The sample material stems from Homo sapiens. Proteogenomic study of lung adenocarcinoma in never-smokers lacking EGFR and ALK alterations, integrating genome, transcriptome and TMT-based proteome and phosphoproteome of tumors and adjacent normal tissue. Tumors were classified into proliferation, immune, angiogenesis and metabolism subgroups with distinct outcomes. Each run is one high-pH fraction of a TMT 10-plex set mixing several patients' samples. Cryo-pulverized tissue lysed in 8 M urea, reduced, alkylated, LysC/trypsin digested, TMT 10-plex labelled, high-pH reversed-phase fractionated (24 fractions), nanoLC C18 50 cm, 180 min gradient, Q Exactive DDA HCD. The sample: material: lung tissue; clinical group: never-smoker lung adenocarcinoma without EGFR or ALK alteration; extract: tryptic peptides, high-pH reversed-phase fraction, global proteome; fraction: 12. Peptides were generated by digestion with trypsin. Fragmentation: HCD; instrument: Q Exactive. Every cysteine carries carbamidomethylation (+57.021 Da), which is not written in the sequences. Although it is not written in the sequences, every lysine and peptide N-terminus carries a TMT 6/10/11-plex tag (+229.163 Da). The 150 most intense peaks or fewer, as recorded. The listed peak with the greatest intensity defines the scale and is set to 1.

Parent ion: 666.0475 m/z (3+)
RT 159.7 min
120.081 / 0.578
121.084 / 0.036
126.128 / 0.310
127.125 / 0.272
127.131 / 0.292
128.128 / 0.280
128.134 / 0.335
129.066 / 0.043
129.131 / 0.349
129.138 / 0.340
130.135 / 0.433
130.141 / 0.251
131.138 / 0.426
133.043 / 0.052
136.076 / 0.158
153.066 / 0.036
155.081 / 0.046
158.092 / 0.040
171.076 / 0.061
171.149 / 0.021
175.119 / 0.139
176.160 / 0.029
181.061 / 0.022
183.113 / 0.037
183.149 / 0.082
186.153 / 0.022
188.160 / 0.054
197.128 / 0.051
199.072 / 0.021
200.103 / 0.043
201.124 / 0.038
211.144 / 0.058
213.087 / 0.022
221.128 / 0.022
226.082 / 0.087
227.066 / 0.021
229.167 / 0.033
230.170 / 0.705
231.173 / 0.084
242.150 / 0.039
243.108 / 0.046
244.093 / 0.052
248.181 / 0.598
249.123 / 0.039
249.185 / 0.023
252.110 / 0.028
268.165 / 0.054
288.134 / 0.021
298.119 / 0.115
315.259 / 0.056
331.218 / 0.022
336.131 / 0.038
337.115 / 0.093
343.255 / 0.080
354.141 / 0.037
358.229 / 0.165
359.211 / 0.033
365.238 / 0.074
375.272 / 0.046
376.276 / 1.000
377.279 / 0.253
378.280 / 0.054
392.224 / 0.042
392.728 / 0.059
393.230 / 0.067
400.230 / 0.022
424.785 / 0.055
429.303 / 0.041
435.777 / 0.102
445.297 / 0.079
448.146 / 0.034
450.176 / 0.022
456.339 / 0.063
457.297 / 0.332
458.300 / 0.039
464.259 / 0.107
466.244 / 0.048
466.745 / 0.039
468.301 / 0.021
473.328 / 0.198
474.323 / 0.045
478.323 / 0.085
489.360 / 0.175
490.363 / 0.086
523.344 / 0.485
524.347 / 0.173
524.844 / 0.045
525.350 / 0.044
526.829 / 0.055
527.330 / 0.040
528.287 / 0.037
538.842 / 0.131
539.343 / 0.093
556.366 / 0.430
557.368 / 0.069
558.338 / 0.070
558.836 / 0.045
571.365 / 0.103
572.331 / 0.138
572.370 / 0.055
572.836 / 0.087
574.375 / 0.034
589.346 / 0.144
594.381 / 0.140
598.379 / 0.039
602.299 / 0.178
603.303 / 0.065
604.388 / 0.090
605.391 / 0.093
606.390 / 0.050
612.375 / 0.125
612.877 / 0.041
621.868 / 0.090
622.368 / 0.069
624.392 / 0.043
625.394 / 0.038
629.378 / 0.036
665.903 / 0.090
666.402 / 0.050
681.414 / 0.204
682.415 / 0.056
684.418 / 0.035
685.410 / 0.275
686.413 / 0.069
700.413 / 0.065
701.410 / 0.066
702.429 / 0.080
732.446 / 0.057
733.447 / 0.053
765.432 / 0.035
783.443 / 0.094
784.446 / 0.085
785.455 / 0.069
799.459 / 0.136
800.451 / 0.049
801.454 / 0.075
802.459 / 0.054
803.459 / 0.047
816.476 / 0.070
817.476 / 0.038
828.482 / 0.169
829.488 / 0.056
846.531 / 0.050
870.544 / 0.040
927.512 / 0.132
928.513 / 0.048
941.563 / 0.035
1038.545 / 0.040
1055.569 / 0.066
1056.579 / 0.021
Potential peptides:
- QVVENQQLFSAFK [near certain]
Modified residues: only the fixed ones | Precursor error: +0.6 ppm | Share of listed intensity explained: 56% | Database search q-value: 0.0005 | Taxon: Homo sapiens | Measured neutral mass: 1995.121 Da | Stretches of unproven order: none
Ions assigned: imm(F) = 120.081, imm(F) isotope = 121.084, reporter = 126.128, reporter = 127.125, reporter = 127.131, reporter = 128.128, reporter = 128.134, reporter = 129.131, reporter = 129.138, reporter = 130.135, reporter = 130.141, reporter = 131.138, intact tag = 230.170, intact tag isotope = 231.173, b1 = 358.229, y1 = 376.276, y1 isotope = 377.279, y1 2nd isotope = 378.280, a2 = 429.303, b2 = 457.297, b2 isotope = 458.300, y2 = 523.344, y2 isotope = 524.347, y2 2nd isotope = 525.350, b3 = 556.366, b3 isotope = 557.368, y3 = 594.381, y4 = 681.414, y4 isotope = 682.415, b4 = 685.410, b4 isotope = 686.413, b5 = 799.459, y5 = 828.482, y5 isotope = 829.488, b6 = 927.512, b6 isotope = 928.513, y6 = 941.563, b7-NH3 = 1038.545, b7 = 1055.569, b7 isotope = 1056.579